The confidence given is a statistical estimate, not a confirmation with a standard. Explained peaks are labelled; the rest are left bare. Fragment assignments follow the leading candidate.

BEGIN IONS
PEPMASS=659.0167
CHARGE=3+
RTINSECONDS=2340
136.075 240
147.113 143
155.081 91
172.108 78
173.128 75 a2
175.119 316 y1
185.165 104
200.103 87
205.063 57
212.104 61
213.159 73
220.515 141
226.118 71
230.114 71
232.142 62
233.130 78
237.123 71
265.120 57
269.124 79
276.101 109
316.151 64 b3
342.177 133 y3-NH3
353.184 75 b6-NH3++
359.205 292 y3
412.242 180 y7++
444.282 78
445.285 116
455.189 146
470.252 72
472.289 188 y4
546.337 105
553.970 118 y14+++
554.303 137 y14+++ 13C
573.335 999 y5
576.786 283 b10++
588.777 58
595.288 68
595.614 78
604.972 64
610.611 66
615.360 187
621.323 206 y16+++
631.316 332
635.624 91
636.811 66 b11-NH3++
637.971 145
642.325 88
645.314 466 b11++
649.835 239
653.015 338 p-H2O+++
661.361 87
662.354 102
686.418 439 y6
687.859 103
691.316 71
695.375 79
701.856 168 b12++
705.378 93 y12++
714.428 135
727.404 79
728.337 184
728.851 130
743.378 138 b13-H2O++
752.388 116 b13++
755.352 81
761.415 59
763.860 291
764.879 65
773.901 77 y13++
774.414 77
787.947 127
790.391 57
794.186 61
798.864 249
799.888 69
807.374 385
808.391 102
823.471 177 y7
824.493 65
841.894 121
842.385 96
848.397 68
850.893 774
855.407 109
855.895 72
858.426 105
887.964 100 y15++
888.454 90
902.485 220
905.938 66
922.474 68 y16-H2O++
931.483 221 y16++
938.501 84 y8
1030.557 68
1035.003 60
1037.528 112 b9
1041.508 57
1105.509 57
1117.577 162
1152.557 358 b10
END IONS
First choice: ISDLHRESVDHLTIPSR, probability 99%
Mods: none
Mass error: -0.0 ppm
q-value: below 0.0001
From protein: Isoleucine--tRNA ligase, cytoplasmic (IARS1, P41252)
Protein's organism: Homo sapiens
Stretches of unproven order: R6-V9, P15-S16
Likely interfering peptide: QASQGMVGQLAAR [z=2] - b2 200.103, y6 615.360, y7 714.428, y9 902.485, y11 1117.577

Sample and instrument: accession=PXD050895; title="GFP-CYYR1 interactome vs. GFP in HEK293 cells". Source organism: Homo sapiens. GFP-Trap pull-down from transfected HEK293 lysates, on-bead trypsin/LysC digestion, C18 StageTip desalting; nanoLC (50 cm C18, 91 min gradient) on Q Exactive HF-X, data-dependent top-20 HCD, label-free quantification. Recorded for this sample: strain: HEK293; material: cell lysate; extract: GFP-Trap affinity pull-down. Enzyme: trypsin. MS2 spectra: HCD, acquired on Q Exactive HF-X.